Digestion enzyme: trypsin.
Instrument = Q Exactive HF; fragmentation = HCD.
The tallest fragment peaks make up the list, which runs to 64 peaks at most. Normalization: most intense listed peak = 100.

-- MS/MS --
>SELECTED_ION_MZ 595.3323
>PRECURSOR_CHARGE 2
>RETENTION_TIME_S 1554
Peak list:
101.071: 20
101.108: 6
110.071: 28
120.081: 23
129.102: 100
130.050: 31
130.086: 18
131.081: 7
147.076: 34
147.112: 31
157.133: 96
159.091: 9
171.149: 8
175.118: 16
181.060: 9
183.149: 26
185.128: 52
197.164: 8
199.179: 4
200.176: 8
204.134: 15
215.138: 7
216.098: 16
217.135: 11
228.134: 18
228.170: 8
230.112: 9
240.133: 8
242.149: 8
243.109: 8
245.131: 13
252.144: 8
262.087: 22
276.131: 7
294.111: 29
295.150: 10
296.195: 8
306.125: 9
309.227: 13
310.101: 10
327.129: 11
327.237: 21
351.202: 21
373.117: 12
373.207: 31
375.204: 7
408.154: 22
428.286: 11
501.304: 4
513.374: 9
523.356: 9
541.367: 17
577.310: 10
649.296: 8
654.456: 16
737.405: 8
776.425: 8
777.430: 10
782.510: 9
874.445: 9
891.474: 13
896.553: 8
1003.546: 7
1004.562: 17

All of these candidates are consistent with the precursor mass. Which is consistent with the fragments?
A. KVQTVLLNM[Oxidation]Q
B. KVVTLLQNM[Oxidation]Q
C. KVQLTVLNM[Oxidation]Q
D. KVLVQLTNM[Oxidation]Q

B fits best. Match counts for b and y ions: 6 for A, 11 for B, 6 for C and 6 for D.

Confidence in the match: 0.99
Explained peaks: y1 = 147.076, y1-NH3 = 130.050, y2 = 294.111, y3 = 408.154, b3 = 327.237, Imm-Q = 101.071, b5 = 541.367, b6 = 654.456, b3-H2O = 309.227, b4 = 428.286, b7 = 782.510, y2-CH4SO = 230.112, b5-H2O = 523.356, a5 = 513.374, a2 = 200.176, b8 = 896.553, b2 = 228.170, y5 = 649.296, a1 = 101.108